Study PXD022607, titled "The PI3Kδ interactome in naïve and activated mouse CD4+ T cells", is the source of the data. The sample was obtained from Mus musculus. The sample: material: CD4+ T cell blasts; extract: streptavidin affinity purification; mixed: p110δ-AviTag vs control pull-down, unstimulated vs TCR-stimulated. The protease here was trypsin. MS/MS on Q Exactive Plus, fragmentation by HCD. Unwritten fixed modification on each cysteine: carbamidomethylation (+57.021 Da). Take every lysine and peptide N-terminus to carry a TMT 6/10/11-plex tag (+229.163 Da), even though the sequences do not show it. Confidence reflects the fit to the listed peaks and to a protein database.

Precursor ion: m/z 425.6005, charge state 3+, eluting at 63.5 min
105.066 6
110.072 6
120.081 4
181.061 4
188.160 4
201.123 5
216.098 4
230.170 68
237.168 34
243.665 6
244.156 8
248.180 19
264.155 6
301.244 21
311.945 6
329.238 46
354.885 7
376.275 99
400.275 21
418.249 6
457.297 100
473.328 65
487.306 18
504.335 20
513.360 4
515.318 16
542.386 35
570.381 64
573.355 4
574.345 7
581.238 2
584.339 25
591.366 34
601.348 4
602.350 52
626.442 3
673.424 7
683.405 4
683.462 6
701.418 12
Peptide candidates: {"VWSVTPK": "almost certain"}
PTMs: only the fixed ones
Error: -0.3 ppm
Bond coverage: 6 of 6
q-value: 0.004
From protein: Transcription initiation factor TFIID subunit 5 (Taf5, Q8C092)
Organism: Mus musculus
Neutral mass: 1273.780 Da
Order taken from the database: none
Peak labels:
105.066 6 n/a
110.072 6 n/a
120.081 4 n/a
181.061 4 n/a
188.160 4 n/a
201.123 5 internal-VT
216.098 4 n/a
230.170 68 cleaved tag
237.168 34 y_2++
243.665 6 n/a
244.156 8 n/a
248.180 19 n/a
264.155 6 n/a
301.244 21 a_1
311.945 6 n/a
329.238 46 b_1
354.885 7 n/a
376.275 99 y_1
400.275 21 n/a
418.249 6 n/a
457.297 100 n/a
473.328 65 y_2
487.306 18 n/a
504.335 20 n/a
513.360 4 n/a
515.318 16 b_2
542.386 35 n/a
570.381 64 n/a
573.355 4 n/a
574.345 7 n/a
581.238 2 n/a
584.339 25 b_3-H2O
591.366 34 n/a
601.348 4 n/a
602.350 52 b_3
626.442 3 n/a
673.424 7 a_4
683.405 4 b_4-H2O
683.462 6 n/a
701.418 12 b_4